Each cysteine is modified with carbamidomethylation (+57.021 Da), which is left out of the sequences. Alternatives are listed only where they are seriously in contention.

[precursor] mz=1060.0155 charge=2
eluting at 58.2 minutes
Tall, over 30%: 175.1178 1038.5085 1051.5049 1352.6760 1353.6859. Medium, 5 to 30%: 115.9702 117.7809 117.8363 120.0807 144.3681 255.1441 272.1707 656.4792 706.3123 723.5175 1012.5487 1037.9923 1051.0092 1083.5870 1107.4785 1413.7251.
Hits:
1. RQEYEAMQAPSVGGVMLPR	highly likely
Modified residues: none
Chemical formula: C90H147N27O28S2
Precursor mass error: -8.8 ppm
Intensity explained: 53%
Cleavages seen: 5 of 18
Protein: Translation initiation factor IF-2 (infB, Q8CJQ8)
Neutral mass: 2118.016 Da
Order not fixed by the main ion series: R1-E5, A6-Q8, P10-L17
Fragment matches: 175.1178 [y(1)] | 255.1441 [y(2)-NH3] | 272.1707 [y(2)] | 706.3123 [b(5)] | 1012.5487 [y(10)] | 1051.0092 [parent-H2O 2+] | 1051.5049 [parent-NH3 2+] | 1083.5870 [y(11)] | 1107.4785 [b(9)] | 1413.7251 [y(14)]

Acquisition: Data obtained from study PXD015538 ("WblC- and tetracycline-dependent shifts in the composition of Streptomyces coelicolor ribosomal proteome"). The sample was obtained from Streptomyces coelicolor A3(2). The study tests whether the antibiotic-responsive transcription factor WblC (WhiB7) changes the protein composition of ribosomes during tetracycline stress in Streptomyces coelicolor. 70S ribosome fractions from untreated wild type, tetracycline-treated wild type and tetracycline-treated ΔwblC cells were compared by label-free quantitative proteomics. Enzymatic digestion was performed using trypsin. Instrument: Q Exactive; fragmentation: HCD.